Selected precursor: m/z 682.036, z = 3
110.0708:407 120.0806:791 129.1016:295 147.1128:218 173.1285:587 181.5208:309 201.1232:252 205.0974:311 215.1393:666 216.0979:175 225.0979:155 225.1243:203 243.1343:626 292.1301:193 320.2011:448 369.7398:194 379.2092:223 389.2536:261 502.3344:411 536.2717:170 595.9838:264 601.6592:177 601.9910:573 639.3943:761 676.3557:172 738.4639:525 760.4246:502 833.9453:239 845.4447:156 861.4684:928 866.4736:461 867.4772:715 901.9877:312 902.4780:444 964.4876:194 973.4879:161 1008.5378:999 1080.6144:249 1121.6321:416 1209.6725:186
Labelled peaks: y3 +ITR at 389.2536 | y4 +I at 502.3344 | y5 +H at 639.3943 | y5^2+ at 320.2011 | y6 +V at 738.4639 | y6^2+ at 369.7398 | y9 +NDI at 1080.6144 | y10 +E at 1209.6725 | y15^2+ at 901.9877 | y15^3+ at 601.6592 | b3 +LQH at 379.2092 | b8 at 964.4876 | b2-NH3 at 225.1243 | p-NH3^3+ at 676.3557 | Imm-H at 110.0708
Matches: {"LQHSQQLENDIVHIITR": "almost certain, 99%"}
Calculated monoisotopic mass: 2043.0861 Da
Matched intensity: 31%
Protein: Transport protein Sec24, putative (TGME49_277000, A0A125YZT1)
Position in protein: 582-598
Protein's organism: Toxoplasma gondii
Observed mass: 2043.086 Da

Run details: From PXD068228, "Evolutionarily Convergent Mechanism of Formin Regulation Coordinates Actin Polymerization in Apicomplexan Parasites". Sample source (organism): Toxoplasma gondii ME49. Sample details: strain: ME49; extract: in-gel tryptic digest. For digestion, trypsin was used. The measurements were made on Orbitrap Eclipse.